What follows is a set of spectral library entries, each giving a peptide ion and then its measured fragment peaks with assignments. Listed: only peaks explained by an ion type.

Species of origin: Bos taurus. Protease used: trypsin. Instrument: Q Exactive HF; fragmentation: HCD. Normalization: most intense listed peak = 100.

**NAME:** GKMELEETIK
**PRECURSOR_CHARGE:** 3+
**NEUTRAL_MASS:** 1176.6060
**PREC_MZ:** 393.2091
    147.113 / 100 <y1>
    260.197 / 82 <y2>
    490.287 / 20 <y4>
    186.123 / 20 <b2>
    601.318 / 19 <y5-H2O>
    446.206 / 16 <b4>
    361.245 / 15 <y3>
    472.277 / 14 <y4-H2O>
    619.333 / 13 <y5>
    559.289 / 11 <b5>
    242.187 / 9 <y2-H2O>
    428.194 / 9 <b4-H2O>
//
Assignment confidence: firm

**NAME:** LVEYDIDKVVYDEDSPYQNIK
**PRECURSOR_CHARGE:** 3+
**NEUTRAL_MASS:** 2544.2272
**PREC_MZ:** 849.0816
    185.165 / 100 <a2>
    213.160 / 56 <b2>
    762.416 / 45 <y6>
    1371.603 / 27 <y11>
    964.473 / 24 <y8>
    1208.544 / 18 <y10>
    1075.552 / 17 <b9>
    1470.660 / 16 <y12>
    342.201 / 16 <b3>
    1093.522 / 15 <y9>
    279.097 / 13 <internal YD>
    1174.641 / 13 <b10>
    374.241 / 13 <y3>
    147.113 / 12 <y1>
    408.139 / 11 <internal EYD>
    502.299 / 9 <y4>
    1167.033 / 9 <y19(2+)>
    389.182 / 9 <internal PYQ>
    381.711 / 8 <y6(2+)>
    229.118 / 8 <internal VE>
    665.361 / 7 <y5>
    620.289 / 6 <b5>
    507.208 / 6 <internal VEYD>
    390.130 / 6 <internal EYD-H2O>
    251.102 / 5 <internal YD-CO>
    1452.705 / 5 <b12>
    1569.746 / 5 <y13>
    523.167 / 5 <internal YDED>
    456.281 / 5 <internal IDKV>
    171.150 / 5 <internal VV-CO>
    199.145 / 4 <internal VV>
    616.308 / 4 <internal PYQNI>
    244.128 / 4 <internal DK>
//
Assignment confidence: firm